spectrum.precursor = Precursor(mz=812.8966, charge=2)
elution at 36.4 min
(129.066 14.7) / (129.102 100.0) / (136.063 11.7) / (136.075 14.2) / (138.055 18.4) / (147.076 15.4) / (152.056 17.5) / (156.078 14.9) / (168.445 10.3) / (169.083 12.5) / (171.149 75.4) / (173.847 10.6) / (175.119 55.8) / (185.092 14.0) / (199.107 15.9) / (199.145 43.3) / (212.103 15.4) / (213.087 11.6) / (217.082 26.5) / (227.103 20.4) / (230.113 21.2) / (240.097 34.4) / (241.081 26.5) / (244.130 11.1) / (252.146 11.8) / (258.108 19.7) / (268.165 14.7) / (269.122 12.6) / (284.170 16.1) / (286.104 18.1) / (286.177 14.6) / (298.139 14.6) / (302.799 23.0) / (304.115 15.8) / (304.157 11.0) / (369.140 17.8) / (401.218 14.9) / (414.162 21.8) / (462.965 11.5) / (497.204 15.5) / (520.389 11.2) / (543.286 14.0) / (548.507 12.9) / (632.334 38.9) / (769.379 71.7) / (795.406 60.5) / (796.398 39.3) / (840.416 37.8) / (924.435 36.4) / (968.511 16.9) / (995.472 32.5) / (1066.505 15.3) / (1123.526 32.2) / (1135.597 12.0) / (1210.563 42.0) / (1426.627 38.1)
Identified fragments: 175.119 -> y1+, 304.157 -> y2+, 632.334 -> y6+, 795.406 -> y7+, 924.435 -> y8+, 995.472 -> y9+, 1066.505 -> y10+, 1123.526 -> y11+, 1210.563 -> y12+, 1426.627 -> y14+, 199.145 -> b2+, 286.177 -> b3+, 268.165 -> b3-H2O+, 171.149 -> a2+, 212.103 -> internal GAT-H2O, 230.113 -> internal GAT, 136.075 -> Y immonium
Interpretation: VVSESGAAEYGATVER, very strong
Monoisotopic mass: 1623.7740 Da | Error: +2.8 ppm | Cleavages seen: 11 of 15 | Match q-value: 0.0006 | Residues the ladder does not order: G11-V14

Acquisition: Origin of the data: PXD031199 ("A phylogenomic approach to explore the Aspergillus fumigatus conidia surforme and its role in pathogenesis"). Proteins were cut into peptides with trypsin. Acquired on Q Exactive HF.